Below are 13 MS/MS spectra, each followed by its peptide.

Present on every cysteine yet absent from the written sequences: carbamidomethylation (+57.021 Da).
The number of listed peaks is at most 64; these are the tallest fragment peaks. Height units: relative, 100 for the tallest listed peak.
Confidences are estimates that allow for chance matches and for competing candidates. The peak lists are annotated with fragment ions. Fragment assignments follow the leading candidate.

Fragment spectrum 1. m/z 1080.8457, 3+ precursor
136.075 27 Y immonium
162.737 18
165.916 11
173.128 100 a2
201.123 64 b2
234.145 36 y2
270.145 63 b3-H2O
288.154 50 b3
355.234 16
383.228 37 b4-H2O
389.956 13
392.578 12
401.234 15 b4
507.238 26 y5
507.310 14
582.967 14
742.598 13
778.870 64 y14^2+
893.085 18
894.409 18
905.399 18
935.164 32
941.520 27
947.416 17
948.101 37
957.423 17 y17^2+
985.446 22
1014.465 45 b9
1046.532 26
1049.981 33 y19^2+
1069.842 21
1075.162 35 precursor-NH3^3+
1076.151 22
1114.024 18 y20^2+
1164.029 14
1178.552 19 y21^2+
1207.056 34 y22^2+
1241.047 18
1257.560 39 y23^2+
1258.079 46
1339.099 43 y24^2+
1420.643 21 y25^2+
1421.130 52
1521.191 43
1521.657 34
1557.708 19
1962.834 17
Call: SISLYYTGEKGQNQDYRGGKNSTWSGESK
Confidence in the match: 0.90
Competing matches: n/a
Error: +1.0 ppm; Bond coverage: 13 of 28; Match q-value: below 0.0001

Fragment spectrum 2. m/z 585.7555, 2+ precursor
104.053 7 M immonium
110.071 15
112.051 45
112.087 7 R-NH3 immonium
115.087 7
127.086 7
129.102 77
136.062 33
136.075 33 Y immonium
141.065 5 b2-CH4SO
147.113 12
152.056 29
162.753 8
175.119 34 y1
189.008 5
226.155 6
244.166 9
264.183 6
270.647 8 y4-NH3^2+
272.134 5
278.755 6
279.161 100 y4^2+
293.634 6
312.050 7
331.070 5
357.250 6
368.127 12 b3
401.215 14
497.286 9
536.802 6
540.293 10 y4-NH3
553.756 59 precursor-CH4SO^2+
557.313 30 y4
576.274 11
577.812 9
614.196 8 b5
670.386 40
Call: M(ox)GYMDPRER
Confidence in the match: 0.85
Competing matches: n/a
Error: +0.6 ppm; Bond coverage: 3 of 8; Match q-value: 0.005

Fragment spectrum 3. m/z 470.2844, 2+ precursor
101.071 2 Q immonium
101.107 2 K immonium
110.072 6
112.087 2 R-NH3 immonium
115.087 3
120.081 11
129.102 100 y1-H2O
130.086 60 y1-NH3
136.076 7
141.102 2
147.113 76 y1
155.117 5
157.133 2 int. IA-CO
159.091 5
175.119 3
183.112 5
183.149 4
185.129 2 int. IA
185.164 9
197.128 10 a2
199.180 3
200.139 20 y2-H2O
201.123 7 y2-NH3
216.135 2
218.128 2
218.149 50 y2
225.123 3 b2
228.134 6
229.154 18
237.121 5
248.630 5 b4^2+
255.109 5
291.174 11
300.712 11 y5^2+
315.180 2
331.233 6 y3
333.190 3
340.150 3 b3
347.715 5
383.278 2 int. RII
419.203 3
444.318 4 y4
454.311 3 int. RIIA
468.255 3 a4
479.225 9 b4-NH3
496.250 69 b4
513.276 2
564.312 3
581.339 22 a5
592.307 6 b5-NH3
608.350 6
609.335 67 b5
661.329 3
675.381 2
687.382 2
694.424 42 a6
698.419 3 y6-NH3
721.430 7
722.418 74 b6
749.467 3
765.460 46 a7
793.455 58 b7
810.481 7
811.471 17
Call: (pyro)-QLDRIIAK
Confidence in the match: 0.99
Competing matches: n/a
Error: -0.7 ppm; Bond coverage: 6 of 7; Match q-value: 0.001

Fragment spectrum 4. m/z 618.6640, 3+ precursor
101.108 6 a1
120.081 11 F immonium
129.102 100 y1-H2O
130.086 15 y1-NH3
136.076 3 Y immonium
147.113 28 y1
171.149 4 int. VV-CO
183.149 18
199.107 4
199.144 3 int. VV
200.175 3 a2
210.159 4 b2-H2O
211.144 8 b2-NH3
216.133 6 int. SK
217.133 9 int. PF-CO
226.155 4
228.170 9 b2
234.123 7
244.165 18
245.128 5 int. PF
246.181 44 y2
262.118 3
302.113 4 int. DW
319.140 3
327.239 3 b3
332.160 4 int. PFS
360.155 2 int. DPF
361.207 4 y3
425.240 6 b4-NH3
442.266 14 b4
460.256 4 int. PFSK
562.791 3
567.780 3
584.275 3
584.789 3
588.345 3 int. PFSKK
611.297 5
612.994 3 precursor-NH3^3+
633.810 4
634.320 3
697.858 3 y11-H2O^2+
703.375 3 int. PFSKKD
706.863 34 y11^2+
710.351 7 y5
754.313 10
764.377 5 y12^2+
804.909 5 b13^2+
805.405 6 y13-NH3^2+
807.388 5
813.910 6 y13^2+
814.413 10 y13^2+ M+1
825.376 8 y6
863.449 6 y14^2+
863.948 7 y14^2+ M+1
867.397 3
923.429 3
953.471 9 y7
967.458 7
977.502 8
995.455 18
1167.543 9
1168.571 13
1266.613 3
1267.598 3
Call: KVVDPFSKKDWYDVK
Confidence in the match: 0.99
Competing matches: n/a
Error: -1.2 ppm; Bond coverage: 10 of 14; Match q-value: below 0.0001

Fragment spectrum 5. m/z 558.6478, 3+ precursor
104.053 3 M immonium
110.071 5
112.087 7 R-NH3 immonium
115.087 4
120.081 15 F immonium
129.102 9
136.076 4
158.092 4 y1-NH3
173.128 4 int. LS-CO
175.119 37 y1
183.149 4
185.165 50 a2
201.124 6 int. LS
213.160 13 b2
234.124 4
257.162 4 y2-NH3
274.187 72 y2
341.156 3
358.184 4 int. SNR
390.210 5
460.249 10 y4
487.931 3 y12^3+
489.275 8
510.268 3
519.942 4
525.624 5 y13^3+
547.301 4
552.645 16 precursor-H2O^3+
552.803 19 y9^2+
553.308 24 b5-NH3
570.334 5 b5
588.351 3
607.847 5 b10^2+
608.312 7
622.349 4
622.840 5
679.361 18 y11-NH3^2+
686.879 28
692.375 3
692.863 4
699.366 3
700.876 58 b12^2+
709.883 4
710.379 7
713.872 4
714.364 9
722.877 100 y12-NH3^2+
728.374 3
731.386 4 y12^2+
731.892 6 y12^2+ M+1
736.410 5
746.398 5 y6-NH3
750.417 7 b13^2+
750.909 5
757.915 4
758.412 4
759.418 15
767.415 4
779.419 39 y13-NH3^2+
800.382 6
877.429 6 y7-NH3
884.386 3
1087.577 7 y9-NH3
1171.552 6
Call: VLSNRPIMFRGEVR
Confidence in the match: 0.90
Competing matches: n/a
Error: +1.2 ppm; Bond coverage: 6 of 13; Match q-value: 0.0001

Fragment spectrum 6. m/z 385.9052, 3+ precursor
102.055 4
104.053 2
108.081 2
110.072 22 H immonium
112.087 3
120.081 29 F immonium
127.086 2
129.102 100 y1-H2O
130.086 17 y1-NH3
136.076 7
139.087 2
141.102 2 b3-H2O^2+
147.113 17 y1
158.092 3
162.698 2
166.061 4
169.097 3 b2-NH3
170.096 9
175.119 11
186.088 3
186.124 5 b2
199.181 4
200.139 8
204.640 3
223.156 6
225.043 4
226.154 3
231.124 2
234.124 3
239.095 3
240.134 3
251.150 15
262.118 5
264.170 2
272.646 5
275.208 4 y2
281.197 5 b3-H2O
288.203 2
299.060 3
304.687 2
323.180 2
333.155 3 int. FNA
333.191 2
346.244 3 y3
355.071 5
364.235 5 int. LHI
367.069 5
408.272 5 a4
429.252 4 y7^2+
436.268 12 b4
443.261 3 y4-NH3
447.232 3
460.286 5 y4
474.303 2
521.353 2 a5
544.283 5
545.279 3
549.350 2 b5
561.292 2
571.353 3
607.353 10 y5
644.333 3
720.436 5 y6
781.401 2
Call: GKLHIFNAKK
Confidence in the match: 0.99
Competing matches: n/a
Error: +1.2 ppm; Bond coverage: 8 of 9; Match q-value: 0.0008

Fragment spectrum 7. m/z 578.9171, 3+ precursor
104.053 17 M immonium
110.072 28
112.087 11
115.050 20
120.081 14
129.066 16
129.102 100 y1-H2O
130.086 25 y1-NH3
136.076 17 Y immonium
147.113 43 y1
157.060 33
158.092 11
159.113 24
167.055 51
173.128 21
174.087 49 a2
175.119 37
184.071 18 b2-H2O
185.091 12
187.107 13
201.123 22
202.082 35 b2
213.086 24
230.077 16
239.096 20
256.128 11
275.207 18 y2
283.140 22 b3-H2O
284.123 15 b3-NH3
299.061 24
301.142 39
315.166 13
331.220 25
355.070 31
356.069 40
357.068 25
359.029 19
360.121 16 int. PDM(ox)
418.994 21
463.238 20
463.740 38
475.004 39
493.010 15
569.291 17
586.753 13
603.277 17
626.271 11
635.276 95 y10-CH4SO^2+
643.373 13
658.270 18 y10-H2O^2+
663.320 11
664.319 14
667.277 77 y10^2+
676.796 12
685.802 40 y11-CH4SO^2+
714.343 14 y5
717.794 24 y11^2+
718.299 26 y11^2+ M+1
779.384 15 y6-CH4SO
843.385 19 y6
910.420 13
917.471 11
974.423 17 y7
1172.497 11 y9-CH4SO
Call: NSVTPDM(ox)MEEM(ox)YKK
Confidence in the match: 0.95
Competing matches: NSVTPDMM(ox)EEM(ox)YKK 0.05
These differ only in where the modification sits.
Error: -0.9 ppm; Bond coverage: 8 of 13; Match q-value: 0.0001

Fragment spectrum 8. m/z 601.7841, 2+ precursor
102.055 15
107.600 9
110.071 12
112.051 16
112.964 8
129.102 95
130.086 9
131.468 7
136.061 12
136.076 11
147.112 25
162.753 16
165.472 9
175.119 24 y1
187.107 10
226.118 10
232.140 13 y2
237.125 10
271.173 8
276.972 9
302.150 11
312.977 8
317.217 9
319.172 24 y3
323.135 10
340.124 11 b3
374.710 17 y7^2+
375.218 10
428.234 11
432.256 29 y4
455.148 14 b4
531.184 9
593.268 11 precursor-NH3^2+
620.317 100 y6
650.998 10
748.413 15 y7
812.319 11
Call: (pyro)-QNNDKGMISGR
Confidence in the match: 0.99
Competing matches: n/a
Error: +2.2 ppm; Bond coverage: 7 of 10; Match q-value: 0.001

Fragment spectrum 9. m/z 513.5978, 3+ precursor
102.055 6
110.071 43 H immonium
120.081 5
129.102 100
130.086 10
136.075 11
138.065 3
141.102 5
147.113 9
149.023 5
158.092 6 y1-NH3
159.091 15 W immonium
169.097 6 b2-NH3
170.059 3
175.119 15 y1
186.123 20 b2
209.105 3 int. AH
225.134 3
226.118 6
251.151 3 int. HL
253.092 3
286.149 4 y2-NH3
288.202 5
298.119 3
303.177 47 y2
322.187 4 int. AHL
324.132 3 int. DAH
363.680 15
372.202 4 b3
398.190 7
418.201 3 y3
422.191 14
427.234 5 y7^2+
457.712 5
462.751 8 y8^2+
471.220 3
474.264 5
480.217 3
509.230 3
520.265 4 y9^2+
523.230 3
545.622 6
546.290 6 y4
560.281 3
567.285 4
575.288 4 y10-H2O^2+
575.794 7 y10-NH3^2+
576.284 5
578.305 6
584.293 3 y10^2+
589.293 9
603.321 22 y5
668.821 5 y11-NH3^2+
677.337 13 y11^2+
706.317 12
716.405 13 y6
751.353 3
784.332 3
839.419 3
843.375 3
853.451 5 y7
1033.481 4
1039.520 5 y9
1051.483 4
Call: GKWQDAHLGKDQR
Confidence in the match: 0.99
Competing matches: n/a
Error: -2.2 ppm; Bond coverage: 11 of 12; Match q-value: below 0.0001

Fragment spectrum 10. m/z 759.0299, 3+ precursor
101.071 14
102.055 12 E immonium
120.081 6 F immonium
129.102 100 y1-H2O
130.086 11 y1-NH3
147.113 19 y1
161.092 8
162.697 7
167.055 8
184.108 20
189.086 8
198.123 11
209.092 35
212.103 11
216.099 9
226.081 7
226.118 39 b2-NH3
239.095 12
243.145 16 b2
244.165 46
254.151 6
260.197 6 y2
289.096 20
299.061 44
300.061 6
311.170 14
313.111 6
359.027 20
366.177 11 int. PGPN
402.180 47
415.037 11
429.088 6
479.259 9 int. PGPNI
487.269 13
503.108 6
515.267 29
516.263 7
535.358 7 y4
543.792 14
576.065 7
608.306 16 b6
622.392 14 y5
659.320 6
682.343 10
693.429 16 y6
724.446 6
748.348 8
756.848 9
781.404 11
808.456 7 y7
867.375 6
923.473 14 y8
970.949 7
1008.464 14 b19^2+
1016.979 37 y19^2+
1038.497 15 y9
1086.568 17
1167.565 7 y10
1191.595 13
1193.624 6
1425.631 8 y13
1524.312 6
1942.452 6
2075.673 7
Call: NKPGPNIESGNEDDDASFKIK
Confidence in the match: 0.99
Competing matches: n/a
Error: -3.8 ppm; Bond coverage: 12 of 20; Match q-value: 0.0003

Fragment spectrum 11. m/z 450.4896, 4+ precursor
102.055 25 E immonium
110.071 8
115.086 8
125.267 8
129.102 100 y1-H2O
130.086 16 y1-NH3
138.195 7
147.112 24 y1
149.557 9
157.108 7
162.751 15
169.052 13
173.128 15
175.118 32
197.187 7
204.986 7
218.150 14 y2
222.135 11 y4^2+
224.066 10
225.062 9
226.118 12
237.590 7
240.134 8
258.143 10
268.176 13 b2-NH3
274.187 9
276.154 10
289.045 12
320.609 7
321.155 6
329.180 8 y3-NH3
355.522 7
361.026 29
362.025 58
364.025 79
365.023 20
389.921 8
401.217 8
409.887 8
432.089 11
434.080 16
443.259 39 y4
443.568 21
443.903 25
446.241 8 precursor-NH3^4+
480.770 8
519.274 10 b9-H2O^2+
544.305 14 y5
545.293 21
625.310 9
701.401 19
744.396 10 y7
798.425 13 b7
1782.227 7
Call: RKQNEAAKEAETPQAK
Confidence in the match: 0.90
Competing matches: n/a
Error: -2.2 ppm; Bond coverage: 6 of 15; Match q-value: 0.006

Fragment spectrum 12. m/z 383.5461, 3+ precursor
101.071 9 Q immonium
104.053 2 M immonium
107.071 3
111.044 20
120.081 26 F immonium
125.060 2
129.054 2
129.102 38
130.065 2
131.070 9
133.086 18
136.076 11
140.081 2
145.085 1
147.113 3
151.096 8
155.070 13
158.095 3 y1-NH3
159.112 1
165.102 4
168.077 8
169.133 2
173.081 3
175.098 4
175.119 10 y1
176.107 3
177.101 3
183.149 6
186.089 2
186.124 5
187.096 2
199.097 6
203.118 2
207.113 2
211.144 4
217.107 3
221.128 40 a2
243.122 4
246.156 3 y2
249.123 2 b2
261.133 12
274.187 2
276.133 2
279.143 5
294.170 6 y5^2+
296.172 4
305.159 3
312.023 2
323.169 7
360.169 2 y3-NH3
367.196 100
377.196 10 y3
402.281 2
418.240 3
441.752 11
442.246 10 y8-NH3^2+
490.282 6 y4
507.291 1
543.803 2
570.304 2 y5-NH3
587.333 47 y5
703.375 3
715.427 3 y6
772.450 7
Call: TFQGKPIMAR
Confidence in the match: 0.99
Competing matches: n/a
Error: -0.6 ppm; Bond coverage: 7 of 9; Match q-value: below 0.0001

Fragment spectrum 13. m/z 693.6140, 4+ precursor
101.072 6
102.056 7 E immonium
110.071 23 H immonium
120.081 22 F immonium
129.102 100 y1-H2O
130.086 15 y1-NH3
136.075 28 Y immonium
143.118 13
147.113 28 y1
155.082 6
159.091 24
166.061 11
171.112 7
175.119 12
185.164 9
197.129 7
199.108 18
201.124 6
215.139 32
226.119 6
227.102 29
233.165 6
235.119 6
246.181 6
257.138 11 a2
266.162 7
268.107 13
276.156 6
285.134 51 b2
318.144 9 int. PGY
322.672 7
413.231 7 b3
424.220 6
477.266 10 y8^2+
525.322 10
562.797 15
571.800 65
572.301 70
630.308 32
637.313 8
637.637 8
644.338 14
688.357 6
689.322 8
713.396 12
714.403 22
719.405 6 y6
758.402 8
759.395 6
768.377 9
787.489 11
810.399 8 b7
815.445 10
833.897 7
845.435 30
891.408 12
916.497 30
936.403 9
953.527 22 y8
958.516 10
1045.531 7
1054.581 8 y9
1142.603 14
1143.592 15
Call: FHKPGENYKTPGYVVTPHTMNLLK
Confidence in the match: 0.90
Competing matches: n/a
Error: +0.1 ppm; Bond coverage: 7 of 23; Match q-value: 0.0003

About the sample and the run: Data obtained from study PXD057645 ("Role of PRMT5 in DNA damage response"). The material is from Homo sapiens. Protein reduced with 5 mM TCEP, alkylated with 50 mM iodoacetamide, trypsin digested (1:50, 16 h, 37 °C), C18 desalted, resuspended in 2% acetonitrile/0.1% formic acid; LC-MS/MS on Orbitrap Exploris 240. Proteolysis was carried out with trypsin. Which instrument and fragmentation? Orbitrap Exploris 240 and HCD.